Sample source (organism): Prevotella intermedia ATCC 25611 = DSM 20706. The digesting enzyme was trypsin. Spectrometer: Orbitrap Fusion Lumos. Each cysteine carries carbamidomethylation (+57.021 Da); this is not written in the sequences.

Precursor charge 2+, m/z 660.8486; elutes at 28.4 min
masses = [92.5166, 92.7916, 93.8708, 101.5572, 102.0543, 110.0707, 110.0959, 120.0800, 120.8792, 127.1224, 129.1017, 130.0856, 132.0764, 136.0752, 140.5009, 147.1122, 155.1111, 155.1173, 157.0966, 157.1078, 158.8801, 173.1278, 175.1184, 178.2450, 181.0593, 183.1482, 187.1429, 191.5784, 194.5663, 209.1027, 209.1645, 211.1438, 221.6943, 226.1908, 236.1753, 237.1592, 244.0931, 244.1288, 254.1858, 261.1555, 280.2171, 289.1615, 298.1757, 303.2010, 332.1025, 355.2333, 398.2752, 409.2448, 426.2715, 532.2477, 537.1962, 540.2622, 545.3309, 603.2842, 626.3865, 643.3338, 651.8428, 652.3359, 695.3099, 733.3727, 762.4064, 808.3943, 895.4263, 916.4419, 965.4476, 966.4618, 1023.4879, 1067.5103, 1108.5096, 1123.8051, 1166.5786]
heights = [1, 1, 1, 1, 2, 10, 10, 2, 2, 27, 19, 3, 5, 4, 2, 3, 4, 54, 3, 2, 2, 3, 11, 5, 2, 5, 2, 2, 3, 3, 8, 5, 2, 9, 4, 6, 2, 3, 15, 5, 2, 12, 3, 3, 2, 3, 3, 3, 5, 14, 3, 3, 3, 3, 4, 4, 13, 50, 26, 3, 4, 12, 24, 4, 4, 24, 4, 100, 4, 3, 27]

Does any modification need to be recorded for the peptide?
Yes, the following: an acetaldehyde adduct on the N-terminus.

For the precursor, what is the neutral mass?
The calculation (m/z − 1.00728) × 2 returns 1319.683 Da.

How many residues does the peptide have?
12 residues in total.

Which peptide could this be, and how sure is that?
(+26.02)-KVTASIYGGENR
Assignment confidence: strong

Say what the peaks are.
175.1184 y1, 289.1615 y2, 532.2477 y5, 695.3099 y6, 808.3943 y7, 895.4263 y8, 966.4618 y9, 1067.5103 y10, 1166.5786 y11, 155.1173 b1, 254.1858 b2, 355.2333 b3, 426.2715 b4, 626.3865 b6, 157.1078 y1-H2O, 236.1753 b2-H2O, 237.1592 b2-NH3, 409.2448 b4-NH3, 127.1224 a1, 226.1908 a2, 398.2752 a4, 651.8428 parent-H2O^2, 652.3359 parent-NH3^2, 244.0931 internal-EN, 102.0543 E immonium, 136.0752 Y immonium

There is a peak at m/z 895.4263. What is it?
m/z 895.4263 is y8: the last 8 residues (SIYGGENR), charge 1+.